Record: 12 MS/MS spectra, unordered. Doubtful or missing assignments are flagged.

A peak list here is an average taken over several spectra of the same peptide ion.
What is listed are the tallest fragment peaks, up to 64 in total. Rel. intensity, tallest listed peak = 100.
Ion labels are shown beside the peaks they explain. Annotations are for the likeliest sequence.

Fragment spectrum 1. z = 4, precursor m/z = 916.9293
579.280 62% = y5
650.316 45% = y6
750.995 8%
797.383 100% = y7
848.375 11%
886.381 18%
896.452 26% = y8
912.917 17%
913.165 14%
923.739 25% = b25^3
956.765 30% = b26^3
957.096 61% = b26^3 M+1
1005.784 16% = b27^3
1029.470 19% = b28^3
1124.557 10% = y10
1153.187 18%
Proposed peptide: AHDANFSNRPPNSGAEHVAYNYQDLVFAPYGSR
Confidence: tentative, 60%

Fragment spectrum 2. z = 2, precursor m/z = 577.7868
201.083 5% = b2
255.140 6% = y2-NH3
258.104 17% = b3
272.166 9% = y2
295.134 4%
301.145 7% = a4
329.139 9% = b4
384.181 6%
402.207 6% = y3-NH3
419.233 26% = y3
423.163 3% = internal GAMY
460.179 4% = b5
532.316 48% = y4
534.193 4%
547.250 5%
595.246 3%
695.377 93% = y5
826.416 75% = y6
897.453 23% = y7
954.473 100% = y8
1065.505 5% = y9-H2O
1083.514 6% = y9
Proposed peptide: AEGAMYLFPR
Confidence: firm, 99%

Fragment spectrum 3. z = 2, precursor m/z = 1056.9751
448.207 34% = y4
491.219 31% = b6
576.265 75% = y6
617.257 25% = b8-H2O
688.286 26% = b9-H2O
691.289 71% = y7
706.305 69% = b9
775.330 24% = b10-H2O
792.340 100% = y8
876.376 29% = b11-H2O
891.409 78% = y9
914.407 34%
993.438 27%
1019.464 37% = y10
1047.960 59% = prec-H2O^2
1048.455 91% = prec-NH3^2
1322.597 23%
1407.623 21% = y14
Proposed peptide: AGASGFGSASTAEQVTDGADASR
Confidence: good, 90%

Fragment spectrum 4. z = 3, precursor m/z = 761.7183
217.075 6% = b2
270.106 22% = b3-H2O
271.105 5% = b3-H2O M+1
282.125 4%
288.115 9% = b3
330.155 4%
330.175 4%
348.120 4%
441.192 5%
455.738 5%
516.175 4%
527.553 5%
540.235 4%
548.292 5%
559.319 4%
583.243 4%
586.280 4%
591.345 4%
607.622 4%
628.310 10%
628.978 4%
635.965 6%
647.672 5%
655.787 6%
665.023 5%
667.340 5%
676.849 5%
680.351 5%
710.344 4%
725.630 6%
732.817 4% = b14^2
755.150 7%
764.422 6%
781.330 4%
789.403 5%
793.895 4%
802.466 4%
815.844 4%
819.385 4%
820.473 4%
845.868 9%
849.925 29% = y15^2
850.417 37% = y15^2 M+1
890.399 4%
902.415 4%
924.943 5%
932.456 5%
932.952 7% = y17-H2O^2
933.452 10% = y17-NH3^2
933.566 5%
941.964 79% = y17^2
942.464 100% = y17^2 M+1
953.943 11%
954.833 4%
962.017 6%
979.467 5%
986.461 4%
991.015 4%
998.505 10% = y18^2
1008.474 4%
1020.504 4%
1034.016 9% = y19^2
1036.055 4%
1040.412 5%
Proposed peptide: DTALPSPGWSSDHIALLAEFR
Confidence: good, 90%

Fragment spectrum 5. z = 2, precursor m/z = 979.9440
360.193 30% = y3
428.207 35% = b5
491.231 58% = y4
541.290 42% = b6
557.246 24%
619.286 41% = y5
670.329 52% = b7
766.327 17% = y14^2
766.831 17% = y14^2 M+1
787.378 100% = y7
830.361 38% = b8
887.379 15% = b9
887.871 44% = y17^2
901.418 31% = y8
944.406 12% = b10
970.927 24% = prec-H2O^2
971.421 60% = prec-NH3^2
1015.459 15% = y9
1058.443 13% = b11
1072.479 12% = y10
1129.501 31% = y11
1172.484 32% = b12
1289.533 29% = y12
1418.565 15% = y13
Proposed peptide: AIN[Deamidated]GALEC[Carbamidomethyl]GGNNPAQMNAR
Confidence: firm, 99%
Protein: Endochitinase B (CHIB, P29023)

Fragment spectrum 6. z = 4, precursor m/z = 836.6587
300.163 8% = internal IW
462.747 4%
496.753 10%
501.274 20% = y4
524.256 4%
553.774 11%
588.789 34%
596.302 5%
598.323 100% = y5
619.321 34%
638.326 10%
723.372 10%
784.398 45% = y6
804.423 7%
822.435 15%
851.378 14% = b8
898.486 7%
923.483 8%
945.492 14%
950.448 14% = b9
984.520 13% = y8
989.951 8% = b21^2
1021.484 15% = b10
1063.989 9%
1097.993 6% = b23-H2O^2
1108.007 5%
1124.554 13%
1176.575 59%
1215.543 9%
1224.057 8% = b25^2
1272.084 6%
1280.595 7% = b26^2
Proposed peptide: [Acetyl]-ATDELAHAVAPAPAGGDHSPAFSFSIWPPTQR
Confidence: good, 90%

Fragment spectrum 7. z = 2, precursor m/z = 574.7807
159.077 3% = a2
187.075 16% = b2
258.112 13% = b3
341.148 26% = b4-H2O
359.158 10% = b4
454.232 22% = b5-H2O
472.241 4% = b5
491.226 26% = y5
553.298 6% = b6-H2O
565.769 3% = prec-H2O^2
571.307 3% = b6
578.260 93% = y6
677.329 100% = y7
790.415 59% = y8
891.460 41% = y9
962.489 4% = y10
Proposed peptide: DAATLVSGSGDR
Confidence: firm, 99%

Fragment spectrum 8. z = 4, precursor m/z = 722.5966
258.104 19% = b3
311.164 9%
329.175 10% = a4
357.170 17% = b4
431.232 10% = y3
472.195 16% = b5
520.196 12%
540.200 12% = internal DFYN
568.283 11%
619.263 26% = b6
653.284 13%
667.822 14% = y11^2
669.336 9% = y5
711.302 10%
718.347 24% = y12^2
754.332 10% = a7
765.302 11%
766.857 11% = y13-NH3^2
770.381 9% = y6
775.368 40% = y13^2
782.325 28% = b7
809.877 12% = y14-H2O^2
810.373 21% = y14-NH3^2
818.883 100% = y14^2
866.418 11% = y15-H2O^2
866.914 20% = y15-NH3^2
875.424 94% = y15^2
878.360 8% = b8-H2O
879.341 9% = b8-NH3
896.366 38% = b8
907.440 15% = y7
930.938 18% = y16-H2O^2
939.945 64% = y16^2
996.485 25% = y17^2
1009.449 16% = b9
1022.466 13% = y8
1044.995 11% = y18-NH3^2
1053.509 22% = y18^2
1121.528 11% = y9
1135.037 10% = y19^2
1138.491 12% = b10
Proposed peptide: ADAVDFYNLELSNTNVVDHTTHHFK
Confidence: firm, 99%

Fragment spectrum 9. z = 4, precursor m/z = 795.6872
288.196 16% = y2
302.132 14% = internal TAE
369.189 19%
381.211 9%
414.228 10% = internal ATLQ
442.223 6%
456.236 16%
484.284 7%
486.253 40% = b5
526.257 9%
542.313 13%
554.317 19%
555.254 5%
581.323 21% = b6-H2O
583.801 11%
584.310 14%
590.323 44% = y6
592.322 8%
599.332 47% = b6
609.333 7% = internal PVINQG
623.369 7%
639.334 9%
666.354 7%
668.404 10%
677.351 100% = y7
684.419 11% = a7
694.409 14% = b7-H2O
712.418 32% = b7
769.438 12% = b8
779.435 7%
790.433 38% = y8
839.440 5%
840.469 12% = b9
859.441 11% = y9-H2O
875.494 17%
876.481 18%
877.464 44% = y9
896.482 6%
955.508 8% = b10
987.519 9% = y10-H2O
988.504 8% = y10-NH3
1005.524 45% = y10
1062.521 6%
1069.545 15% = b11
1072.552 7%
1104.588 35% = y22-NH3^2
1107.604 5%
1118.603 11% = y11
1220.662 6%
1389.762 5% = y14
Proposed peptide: ATAELLLGADNPVINQGLVATLQSLSGTGSLR
Confidence: good, 90%

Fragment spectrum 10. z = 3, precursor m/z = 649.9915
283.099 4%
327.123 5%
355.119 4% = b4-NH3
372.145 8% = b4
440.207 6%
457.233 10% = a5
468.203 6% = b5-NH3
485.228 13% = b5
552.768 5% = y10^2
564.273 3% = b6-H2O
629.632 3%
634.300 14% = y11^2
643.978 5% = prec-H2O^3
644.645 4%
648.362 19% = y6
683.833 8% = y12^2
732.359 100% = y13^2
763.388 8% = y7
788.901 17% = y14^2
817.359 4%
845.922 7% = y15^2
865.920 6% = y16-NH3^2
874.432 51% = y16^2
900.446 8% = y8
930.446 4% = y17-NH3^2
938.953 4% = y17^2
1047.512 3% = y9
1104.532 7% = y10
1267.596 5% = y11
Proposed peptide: AEGNLPVYGFHDPASFVK
Confidence: firm, 99%

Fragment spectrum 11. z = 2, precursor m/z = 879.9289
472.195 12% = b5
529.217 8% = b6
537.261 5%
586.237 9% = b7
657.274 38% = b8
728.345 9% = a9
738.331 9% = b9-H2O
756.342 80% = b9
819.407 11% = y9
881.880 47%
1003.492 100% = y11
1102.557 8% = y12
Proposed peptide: AAEAEGGAVPSPSVSGSSAK
Confidence: good, 90%

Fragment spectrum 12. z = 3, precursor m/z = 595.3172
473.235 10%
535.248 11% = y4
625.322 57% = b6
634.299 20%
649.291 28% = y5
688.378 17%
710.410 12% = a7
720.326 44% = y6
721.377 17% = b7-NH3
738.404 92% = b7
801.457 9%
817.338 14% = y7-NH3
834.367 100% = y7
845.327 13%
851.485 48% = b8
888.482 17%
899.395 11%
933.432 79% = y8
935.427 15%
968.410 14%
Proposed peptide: DLKPGNLLVNANC[Carbamidomethyl]DLK
Confidence: good, 90%

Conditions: organism=Zea mays. Fragment ions were generated by CID.